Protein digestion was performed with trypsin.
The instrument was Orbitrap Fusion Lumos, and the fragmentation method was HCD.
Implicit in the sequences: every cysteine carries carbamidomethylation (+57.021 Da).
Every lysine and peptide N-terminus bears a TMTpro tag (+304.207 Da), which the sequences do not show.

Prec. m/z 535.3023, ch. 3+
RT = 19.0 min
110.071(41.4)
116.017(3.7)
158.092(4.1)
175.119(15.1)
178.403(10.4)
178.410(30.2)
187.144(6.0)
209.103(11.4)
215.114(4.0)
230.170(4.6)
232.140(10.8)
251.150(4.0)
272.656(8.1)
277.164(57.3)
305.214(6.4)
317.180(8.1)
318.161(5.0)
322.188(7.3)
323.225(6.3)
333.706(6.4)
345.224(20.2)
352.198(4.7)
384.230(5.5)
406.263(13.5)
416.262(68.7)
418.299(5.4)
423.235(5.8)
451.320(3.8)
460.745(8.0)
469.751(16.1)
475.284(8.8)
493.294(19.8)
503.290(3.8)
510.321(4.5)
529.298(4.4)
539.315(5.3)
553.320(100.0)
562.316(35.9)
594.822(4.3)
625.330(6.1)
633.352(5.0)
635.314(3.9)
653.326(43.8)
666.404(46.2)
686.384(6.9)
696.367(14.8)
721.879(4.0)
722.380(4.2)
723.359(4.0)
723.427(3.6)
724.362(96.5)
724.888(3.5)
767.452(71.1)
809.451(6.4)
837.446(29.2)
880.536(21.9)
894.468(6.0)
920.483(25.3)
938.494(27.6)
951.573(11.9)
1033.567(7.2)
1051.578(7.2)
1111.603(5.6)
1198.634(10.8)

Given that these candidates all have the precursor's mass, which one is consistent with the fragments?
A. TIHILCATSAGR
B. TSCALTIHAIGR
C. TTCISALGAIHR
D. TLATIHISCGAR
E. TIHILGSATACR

Answer: B

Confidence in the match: 99%
Interpreted peaks: 110.071 [imm H] | 158.092 [y1-NH3] | 175.119 [y1] | 209.103 [int. HA] | 215.114 [y2-NH3] | 232.140 [y2] | 251.150 [int. IH] | 277.164 [y5 2+] | 305.214 [whole tag] | 322.188 [int. IHA] | 333.706 [y6 2+] | 345.224 [y3] | 352.198 [int. TIH] | 384.230 [y7 2+] | 406.263 [b1] | 416.262 [y4] | 423.235 [int. TIHA] | 475.284 [b2-H2O] | 493.294 [b2] | 529.298 [precursor-H2O 3+] | 553.320 [y5] | 594.822 [b8 2+] | 625.330 [a3] | 635.314 [b3-H2O] | 653.326 [b3] | 666.404 [y6] | 696.367 [a4] | 724.362 [b4] | 767.452 [y7] | 809.451 [a5] | 837.446 [b5] | 880.536 [y8] | 920.483 [b6-H2O] | 938.494 [b6] | 951.573 [y9] | 1033.567 [b7-H2O] | 1051.578 [b7] | 1111.603 [y10] | 1198.634 [y11]